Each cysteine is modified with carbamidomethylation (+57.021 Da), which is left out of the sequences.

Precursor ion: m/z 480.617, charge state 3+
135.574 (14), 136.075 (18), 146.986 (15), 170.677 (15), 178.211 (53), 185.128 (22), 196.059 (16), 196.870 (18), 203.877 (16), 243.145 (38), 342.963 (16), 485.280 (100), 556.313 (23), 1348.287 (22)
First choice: ALAPLAAYLAPAAAR - 0.60 / anything else - 0.40
Observed mass: 1438.829 Da
Fragment ions:
ion	m/z
immonium Y	136.075
b2	185.128
y5^2	243.145
y5	485.280
y6	556.313

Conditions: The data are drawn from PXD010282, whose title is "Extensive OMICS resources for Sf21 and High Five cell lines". Species listed for the study: Spodoptera frugiperda and Trichoplusia ni. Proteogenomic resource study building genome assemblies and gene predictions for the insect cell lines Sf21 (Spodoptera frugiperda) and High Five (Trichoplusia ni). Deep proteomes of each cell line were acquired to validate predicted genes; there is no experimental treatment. The sample: strain: High Five; material: cells; extract: tryptic peptides, high pH reversed-phase prefractionated; method: MaxQuant Andromeda peak list, HCD FTMS. Proteolysis was carried out with trypsin. Peaks come from MaxQuant's processed lists, in which most multiply charged fragments are given as 1+.